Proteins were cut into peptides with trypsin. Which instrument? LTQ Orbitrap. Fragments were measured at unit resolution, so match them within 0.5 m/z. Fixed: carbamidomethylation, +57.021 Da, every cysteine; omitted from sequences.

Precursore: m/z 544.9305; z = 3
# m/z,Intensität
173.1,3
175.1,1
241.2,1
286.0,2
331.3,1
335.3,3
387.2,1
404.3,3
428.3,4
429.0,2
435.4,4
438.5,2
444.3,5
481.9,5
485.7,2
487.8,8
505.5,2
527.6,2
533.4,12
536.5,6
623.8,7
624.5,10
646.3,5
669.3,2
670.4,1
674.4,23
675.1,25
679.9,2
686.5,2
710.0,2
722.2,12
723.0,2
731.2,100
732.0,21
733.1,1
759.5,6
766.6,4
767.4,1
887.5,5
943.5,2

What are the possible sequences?
TALTYIDADGNWHR
Confidence in the match: 98%

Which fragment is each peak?
335.3 [y5++]; 428.3 [y7++ +AD]; 623.8 [y10++ +YID]; 674.4 [y11++ +T]; 731.2 [y12++ +L]; 487.8 [y12+++]; 766.6 [y13++ +A]; 173.1 [b2+ +TA]; 533.4 [y9-H2O++ or b5-NH3+]; 722.2 [y12-H2O++ or y12-NH3++]

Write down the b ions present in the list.
b2.

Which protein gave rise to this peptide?
Plasma membrane ATPase (Os04g0656100, Q7XPY2), residues 407 to 420 (not unique: other genes encoding it, 1).

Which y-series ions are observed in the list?
y5, y7, y10, y11, y12 and y13.